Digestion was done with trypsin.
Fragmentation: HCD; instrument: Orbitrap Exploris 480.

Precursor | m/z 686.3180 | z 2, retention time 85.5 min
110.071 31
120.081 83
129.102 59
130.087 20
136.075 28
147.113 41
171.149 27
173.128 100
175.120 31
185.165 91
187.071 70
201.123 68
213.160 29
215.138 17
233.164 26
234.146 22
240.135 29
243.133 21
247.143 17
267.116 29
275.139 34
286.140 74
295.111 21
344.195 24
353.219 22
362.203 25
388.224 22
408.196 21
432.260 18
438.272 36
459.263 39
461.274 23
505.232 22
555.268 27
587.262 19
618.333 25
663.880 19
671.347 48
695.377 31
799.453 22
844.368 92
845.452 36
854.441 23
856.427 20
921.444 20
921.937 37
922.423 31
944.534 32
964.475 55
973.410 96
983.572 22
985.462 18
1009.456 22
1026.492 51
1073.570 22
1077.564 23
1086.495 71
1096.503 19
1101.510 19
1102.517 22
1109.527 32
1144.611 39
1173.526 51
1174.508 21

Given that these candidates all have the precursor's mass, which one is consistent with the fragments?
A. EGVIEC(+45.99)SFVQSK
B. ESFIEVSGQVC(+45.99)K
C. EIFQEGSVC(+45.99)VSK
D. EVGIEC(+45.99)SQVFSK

Best fit: A

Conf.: very high, 99%
Marked peaks: 120.081 -> imm F, 129.102 -> y1-18, 130.087 -> y1-17, 147.113 -> y1, 187.071 -> b2, 234.146 -> y2, 286.140 -> b3, 344.195 -> y3-18, 362.203 -> y3, 461.274 -> y4, 695.377 -> y6, 844.368 -> y7, 973.410 -> y8, 1086.495 -> y9